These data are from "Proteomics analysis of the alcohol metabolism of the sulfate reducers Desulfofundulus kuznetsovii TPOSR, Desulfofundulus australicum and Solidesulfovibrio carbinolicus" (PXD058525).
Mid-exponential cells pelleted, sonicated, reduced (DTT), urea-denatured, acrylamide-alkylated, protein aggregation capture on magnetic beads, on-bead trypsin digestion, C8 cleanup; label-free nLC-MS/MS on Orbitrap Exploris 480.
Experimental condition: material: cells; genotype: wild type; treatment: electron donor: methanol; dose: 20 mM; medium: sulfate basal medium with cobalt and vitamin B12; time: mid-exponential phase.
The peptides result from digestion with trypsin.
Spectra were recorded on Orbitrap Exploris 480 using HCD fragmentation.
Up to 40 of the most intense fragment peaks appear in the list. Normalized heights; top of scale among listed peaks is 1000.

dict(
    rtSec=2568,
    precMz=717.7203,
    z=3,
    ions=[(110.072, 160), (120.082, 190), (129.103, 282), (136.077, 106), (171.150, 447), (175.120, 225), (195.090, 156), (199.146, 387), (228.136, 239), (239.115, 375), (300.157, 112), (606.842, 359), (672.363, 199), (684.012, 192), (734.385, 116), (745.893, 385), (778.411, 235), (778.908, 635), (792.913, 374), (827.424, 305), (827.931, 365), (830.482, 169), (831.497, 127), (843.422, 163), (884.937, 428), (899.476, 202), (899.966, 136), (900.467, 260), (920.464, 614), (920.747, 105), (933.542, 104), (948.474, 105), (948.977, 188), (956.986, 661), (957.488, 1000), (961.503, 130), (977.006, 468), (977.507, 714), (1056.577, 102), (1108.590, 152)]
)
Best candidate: VVIADYFMPGLDGVELTRR
Estimated confidence: 99%
Not ruled out: none in contention
Mods: none | Chemical formula: C97H155N25O28S | Monoisotopic mass: 2150.1194 Da | Explained intensity: 47% | Cleavages seen: 9 of 18 | Precursor neutral mass: 2150.139 Da
Peak identities: 175.120 y1 +R | 830.482 y7 | 606.842 y11(2+) | 672.363 y12(2+) +M | 745.893 y13(2+) +F | 827.424 y14(2+) +Y | 884.937 y15(2+) +D | 920.464 y16(2+) +A | 977.006 y17(2+) +I | 199.146 b2 +VV | 171.150 a2 | 300.157 IAD internal | 120.082 immonium F | 136.077 immonium Y | 827.931 y14(2+)+i | 977.507 y17(2+)+i